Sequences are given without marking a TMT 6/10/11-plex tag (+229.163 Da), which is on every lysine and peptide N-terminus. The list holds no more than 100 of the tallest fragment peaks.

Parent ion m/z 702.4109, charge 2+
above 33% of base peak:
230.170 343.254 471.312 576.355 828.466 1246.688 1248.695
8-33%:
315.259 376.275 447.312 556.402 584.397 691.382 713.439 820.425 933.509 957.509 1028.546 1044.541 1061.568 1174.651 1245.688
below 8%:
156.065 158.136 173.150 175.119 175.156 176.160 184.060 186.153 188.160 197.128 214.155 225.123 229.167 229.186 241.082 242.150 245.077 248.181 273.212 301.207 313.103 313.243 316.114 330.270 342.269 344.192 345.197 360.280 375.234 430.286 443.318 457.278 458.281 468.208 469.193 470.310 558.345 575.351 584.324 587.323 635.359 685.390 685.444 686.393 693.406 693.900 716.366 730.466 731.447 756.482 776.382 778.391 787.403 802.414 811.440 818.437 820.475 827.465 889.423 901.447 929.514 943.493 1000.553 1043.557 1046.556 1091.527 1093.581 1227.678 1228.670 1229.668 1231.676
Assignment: LQLEDEAK [99%]
PTMs: only the fixed ones; Elemental formula: C56[13C]8H108N12[15N]2O20; Monoisotopic mass: 1402.8073 Da; Precursor mass error: -0.1 ppm; Bonds covered: 7 of 7; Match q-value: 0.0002; Protein: COMM domain-containing protein 10 homolog Vlet (Vlet, Q9VYV9); Neutral mass: 1402.807 Da
Marked peaks:
214.155: int. QL-CO
230.170: intact tag
242.150: int. QL
245.077: int. ED
315.259: a1
316.114: int. DEA
343.254: b1
376.275: y1
430.286: y2-NH3
443.318: a2
447.312: y2
471.312: b2
556.402: a3
558.345: y3-H2O
576.355: y3
584.397: b3
685.444: a4
691.382: y4
693.406: parent-H2O++
693.900: parent-NH3++
713.439: b4
802.414: y5-H2O
811.440: b5-NH3
820.425: y5
828.466: b5
929.514: a6
933.509: y6
957.509: b6
1000.553: a7
1028.546: b7
1043.557: y7-H2O
1044.541: y7-NH3
1061.568: y7

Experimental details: The sample derives from Drosophila melanogaster. Conditions of this sample: run type: fraction series; strain: w1118; material: thorax (skeletal muscle), male; mixed conditions: age 1 week and 8 weeks; fraction: 11. The sample was digested using trypsin. Acquired on Orbitrap Fusion with HCD.